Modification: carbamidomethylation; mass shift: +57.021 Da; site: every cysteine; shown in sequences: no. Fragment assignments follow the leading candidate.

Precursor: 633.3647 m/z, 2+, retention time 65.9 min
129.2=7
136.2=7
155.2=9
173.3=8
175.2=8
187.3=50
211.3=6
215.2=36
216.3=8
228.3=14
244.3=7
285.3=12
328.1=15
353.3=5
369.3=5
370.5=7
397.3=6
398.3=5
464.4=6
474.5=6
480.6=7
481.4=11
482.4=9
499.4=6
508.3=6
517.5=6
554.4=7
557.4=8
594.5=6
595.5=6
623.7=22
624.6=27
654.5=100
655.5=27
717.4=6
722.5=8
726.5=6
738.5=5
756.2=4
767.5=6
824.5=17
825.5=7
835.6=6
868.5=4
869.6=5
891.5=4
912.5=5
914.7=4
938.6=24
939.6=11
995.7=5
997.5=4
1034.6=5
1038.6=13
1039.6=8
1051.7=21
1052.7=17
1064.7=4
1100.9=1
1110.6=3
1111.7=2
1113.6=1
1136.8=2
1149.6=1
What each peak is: y(1) at 175.2, y(5) at 557.4, y(6) at 654.5, y(6)²⁺ at 328.1, y(7) at 767.5, y(8) at 824.5, y(9) at 938.6, y(10) at 1051.7, b(2) at 215.2, b(5) at 499.4, y(10)-NH3 at 1034.6, b(5)-H2O at 481.4, b(6)-H2O at 594.5, a(2) at 187.3, parent-H2O²⁺ at 624.6, y(6) isotope at 655.5, y(8) isotope at 825.5, y(9) isotope at 939.6, y(10) isotope at 1052.7
Interpretation: TILNGLPPLGDR 99%
Modified residues: none; Calculated mass: 1264.7139 Da; Matched intensity: 59%; Bonds covered: 7 of 11; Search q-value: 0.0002; Stretches of unproven order: T1-I2, P8-D11

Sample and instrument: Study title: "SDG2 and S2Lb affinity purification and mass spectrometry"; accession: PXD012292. Sample species: Arabidopsis thaliana. The sample: material: seedlings; time: 10 days old. Cleaved with trypsin. The experiment used Orbitrap Fusion as its mass spectrometer. The fragment scans are low resolution (about ±0.5 m/z).